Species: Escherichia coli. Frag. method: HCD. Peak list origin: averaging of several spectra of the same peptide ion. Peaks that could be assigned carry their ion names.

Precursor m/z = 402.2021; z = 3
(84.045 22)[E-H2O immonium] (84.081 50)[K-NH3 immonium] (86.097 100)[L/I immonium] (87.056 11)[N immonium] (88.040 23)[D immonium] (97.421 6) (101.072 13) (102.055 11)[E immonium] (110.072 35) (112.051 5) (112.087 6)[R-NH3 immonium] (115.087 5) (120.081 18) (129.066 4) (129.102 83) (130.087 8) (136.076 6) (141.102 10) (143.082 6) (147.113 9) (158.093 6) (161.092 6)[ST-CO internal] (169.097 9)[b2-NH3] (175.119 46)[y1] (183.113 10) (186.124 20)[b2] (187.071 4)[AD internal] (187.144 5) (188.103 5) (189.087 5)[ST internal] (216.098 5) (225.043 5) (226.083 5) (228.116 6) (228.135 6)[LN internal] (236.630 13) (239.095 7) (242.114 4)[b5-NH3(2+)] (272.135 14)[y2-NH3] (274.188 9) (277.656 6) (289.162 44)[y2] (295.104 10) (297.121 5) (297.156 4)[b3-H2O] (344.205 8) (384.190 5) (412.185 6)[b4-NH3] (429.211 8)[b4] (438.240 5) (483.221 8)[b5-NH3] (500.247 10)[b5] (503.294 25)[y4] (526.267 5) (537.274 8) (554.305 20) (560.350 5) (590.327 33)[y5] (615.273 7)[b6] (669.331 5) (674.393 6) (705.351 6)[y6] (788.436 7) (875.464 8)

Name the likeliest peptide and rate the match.
GKENADSTLNR, probability 99%